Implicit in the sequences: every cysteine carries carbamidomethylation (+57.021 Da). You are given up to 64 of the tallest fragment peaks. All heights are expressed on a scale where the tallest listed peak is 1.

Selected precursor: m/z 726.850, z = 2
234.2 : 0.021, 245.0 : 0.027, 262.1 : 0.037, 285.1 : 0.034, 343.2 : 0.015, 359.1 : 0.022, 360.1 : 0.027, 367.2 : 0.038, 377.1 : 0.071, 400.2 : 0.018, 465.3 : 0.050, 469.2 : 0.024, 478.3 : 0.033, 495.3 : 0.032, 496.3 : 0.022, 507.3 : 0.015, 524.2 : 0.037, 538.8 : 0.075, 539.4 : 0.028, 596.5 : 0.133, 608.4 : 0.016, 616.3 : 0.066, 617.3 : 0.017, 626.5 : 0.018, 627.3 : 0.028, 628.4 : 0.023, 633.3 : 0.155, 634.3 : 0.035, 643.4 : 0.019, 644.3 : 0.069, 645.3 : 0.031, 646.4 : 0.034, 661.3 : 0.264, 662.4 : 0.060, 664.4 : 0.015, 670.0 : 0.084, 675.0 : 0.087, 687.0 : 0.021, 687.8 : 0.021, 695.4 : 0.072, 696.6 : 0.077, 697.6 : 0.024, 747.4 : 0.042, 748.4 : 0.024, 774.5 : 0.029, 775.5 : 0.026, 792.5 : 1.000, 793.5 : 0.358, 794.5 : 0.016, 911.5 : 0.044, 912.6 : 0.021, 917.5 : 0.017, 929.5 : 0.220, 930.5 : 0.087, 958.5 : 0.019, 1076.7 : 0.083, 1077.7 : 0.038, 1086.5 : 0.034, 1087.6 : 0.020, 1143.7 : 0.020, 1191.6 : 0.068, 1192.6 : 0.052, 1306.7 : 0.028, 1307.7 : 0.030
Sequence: NFDFHPSIQGYK - secure
Matched intensity: 81%
Backbone bonds with an ion: 10 of 11
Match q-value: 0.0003
Taxon: Mesomycoplasma hyopneumoniae
Observed mass: 1451.685 Da
Order taken from the database: G10-Y11
Explained peaks:
ion	m/z
y3 +GYK	367.2
y4 +Q	495.3
y5 +I	608.4
y6 +S	695.4
y7 +P	792.5
y8 +H	929.5
y8^2	465.3
y9 +F	1076.7
y9^2	538.8
y10 +D	1191.6
y10^2	596.5
y11^2 +F	670.0
b2 +NF	262.1
b3 +D	377.1
b4 +F	524.2
b5 +H	661.3
b8 +PSI	958.5
b9 +Q	1086.5
b11 +GY	1306.7
y4-NH3	478.3
y7-H2O	774.5
y8-H2O	911.5
b2-NH3	245.0
b3-H2O	359.1
b3-NH3	360.1
b4-NH3	507.3
b5-NH3	644.3
a2	234.2
a5	633.3
b5-NH3+i	645.3
b5+i	662.4
y7+i	793.5
y8+i	930.5
y9+i	1077.7
b9+i	1087.6
y10+i	1192.6

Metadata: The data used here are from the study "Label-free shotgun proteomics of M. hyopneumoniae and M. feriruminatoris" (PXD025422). The study's record names Mesomycoplasma hyopneumoniae 232 and Mycoplasma feriruminatoris. Sample conditions: strain: 232; material: cells; medium: Hayflick medium without glucose with 0.5% sodium pyruvate; time: 48 h growth. The digesting enzyme was trypsin. Mass spectrometer LTQ Orbitrap Velos, fragmentation CID. Low-resolution MS/MS; allow 0.5 m/z on fragment masses.